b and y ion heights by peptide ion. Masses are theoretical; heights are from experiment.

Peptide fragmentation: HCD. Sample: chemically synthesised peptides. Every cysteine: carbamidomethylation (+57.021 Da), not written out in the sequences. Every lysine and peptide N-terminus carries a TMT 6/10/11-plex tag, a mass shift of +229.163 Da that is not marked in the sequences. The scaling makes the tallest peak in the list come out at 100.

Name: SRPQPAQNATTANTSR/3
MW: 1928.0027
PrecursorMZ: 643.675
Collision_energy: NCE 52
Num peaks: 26
175.1190 88 y1
237.1553 13 b2^2+
262.1510 27 y2
285.6817 15 b3^2+
317.2022 25 b1
349.7110 33 b4^2+
363.1987 15 y3
398.2374 27 b5^2+
433.7559 42 b6^2+
473.3033 19 b2
477.2416 17 y4
497.7852 81 b7^2+
548.2787 29 y5
554.8067 100 b8^2+
570.3561 75 b3
590.3253 27 b9^2+
640.8491 6 b10^2+
649.3264 29 y6
698.4147 15 b4
750.3741 17 y7
866.5046 10 b6
935.4541 12 y9
994.5632 8 b7
1108.6061 6 b8
1134.5498 4 y11
1231.6025 6 y12

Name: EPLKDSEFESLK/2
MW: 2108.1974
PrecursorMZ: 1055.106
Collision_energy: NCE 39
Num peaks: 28
359.2128 100 b1
376.2757 97 y1
456.2656 16 b2
489.3598 28 y2
564.8369 1 b6^2+
569.3496 14 b3
576.3918 54 y3
629.3582 7 b7^2+
702.8924 3 b8^2+
705.4344 16 y4
767.4137 9 b9^2+
770.9348 14 y9^2+
810.9297 9 b10^2+
827.4768 4 y10^2+
852.5028 22 y5
876.0032 92 y11^2+
926.6075 16 b4
981.5454 6 y6
1041.6345 42 b5
1068.5775 37 y7
1128.6665 5 b6
1183.6044 16 y8
1257.7091 8 b7
1404.7775 4 b8
1533.8201 5 b9
1540.8623 3 y9
1620.8522 3 b10
1750.9991 6 y11

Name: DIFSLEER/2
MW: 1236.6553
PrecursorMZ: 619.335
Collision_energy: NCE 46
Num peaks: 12
175.1190 93 y1
304.1616 61 y2
345.1971 100 b1
433.2041 4 y3
458.2812 52 b2
546.2882 4 y4
633.3203 9 y5
692.3817 49 b4
780.3887 8 y6
805.4657 6 b5
893.4727 23 y7
934.5083 3 b6

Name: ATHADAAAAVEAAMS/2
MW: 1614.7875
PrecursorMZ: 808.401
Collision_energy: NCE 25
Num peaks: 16
237.0903 3 y2
434.2297 5 b7^2+
469.7483 16 b8^2+
505.2668 52 b9^2+
508.2072 2 y5
554.8011 32 b10^2+
619.3223 66 b11^2+
654.8409 100 b12^2+
690.3595 57 b13^2+
725.3780 1 b5
796.4151 2 b6
867.4522 3 b7
938.4893 4 b8
1009.5264 5 b9
1108.5948 4 b10
1237.6375 1 b11

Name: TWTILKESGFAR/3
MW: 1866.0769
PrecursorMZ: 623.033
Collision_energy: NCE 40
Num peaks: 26
175.1190 100 y1
246.1561 9 y2
331.2179 61 b1
393.2245 4 y3
450.2459 14 y4
512.2928 9 y7^2+
517.2972 26 b2
537.2780 59 y5
568.8349 16 y8^2+
601.3891 23 b6^2+
618.3448 62 b3
625.3770 16 y9^2+
665.9104 23 b7^2+
666.3206 22 y6
675.9008 23 y10^2+
709.4264 19 b8^2+
731.4290 38 b4
737.9371 42 b9^2+
768.9404 32 y11^2+
811.4713 16 b10^2+
844.5130 22 b5
846.9899 23 b11^2+
1023.5784 13 y7
1136.6625 16 y8
1249.7466 7 y9
1350.7943 9 y10

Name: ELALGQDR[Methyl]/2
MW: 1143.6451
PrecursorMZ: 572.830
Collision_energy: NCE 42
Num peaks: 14
189.1346 100 y1
304.1616 4 y2
359.2128 44 b1
432.2201 2 y3
472.2969 27 b2
489.2416 6 y4
543.3340 41 b3
602.3256 5 y5
656.4180 9 b4
673.3628 7 y6
713.4395 5 b5
786.4468 5 y7
841.4981 2 b6
956.5250 2 b7

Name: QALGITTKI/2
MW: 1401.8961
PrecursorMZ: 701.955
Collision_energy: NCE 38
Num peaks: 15
358.2288 100 b1
429.2659 88 b2
489.3598 26 y2
542.3500 54 b3
590.4075 25 y3
599.3714 49 b4
636.4080 27 b8^2+
691.4551 55 y4
712.4555 39 b5
804.5392 12 y5
813.5032 17 b6
861.5607 52 y6
914.5508 11 b7
974.6448 21 y7
1045.6819 33 y8

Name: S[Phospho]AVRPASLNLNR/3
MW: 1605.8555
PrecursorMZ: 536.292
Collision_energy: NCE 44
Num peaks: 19
175.1190 100 y1
289.1619 12 y2
362.1913 8 b4^2+
397.1686 17 b1
402.2459 14 y3
442.7511 8 y8^2+
468.2057 4 b2
489.7522 5 b7^2+
516.2889 25 y4
520.8016 6 y9^2+
546.2943 6 b8^2+
567.2741 8 b3
570.3358 2 y10^2+
603.3157 8 b9^2+
629.3729 18 y5
659.8577 3 b10^2+
716.4050 36 y6
787.4421 21 y7
884.4948 96 y8

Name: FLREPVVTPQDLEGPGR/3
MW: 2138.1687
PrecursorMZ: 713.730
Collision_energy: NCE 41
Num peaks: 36
165.1002 1 y3^2+
175.1190 31 y1
232.1404 3 y2
323.7155 33 b3^2+
329.1932 14 y3
377.2386 26 b1
386.2146 100 y4
388.2368 16 b4^2+
436.7632 21 b5^2+
484.7434 5 y9^2+
486.2974 26 b6^2+
490.3227 21 b2
515.2573 14 y5
535.8316 18 b7^2+
586.3555 16 b8^2+
628.3413 68 y6
634.8818 1 b9^2+
646.4238 6 b3
698.9111 5 b10^2+
743.3682 21 y7
756.4246 29 b11^2+
775.4664 5 b4
812.9666 1 b12^2+
871.4268 11 y8
877.4879 1 b13^2+
968.4796 36 y9
971.5876 10 b6
983.0358 2 b16^2+
1069.5272 7 y10
1070.6560 3 b7
1168.5957 6 y11
1171.7036 4 b8
1267.6641 1 y12
1364.7168 8 y13
1493.7594 1 y14
1511.8419 1 b11